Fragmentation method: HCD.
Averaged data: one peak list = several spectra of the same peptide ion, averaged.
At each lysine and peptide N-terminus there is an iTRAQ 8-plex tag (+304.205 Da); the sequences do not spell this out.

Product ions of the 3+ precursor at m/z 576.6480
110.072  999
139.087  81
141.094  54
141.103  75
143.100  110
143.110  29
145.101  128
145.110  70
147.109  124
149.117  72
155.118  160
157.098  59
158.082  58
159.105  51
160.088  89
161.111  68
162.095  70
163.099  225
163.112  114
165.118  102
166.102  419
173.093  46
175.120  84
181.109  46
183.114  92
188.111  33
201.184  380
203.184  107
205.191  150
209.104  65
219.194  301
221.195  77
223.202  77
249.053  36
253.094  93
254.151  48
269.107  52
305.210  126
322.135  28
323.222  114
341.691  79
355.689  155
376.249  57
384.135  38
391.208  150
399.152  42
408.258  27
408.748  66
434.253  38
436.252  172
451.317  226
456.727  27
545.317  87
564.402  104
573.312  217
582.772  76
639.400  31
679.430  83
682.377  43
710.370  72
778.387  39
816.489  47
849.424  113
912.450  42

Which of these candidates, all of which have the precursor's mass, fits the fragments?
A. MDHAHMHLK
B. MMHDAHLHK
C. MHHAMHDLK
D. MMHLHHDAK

MHHAMHDLK, labeled C. Tally of matched b and y ions: 4 for A, 2 for B, 13 for C and 2 for D.

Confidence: very high
Peak identities: 110.072: imm. H, 305.210: tag ion, 355.689: b3^2+, 384.135: int MHD, 391.208: b4^2+, 408.258: a1, 408.748: y4^2+, 436.252: b1, 451.317: y1, 456.727: b5^2+, 545.317: a2, 564.402: y2, 573.312: b2, 582.772: b7^2+, 679.430: y3, 682.377: a3, 710.370: b3, 816.489: y4, 912.450: b5